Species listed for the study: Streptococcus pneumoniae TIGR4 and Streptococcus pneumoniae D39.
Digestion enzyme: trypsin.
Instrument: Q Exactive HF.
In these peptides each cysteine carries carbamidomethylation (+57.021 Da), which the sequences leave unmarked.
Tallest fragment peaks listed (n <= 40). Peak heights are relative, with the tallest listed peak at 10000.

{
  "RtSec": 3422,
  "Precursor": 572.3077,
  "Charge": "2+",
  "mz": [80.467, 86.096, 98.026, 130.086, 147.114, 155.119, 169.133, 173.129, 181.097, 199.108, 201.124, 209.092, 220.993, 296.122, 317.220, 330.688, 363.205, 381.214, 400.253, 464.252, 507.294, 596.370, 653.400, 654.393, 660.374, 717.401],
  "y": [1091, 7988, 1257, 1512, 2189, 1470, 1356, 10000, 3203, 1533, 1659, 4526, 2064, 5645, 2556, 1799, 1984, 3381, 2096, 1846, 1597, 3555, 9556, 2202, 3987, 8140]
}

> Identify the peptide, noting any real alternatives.
EPSLGPVM[+15.9949]GIK
Match confidence: 0.99

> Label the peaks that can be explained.
147.11 is y1 | 317.22 is y3 | 464.25 is y4 | 660.37 is y6 | 330.69 is y6++ | 717.40 is y7 | 130.09 is y1-NH3 | 400.25 is y4-CH4SO | 653.40 is y7-CH4SO | 209.09 is b2-H2O | 296.12 is b3-H2O | 199.11 is a2 | 173.13 is internal SL-CO | 201.12 is internal SL | 86.10 is imm L/I

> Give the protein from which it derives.
Formate--tetrahydrofolate ligase (fhs, Q04K90, Streptococcus pneumoniae), residues 95 to 105.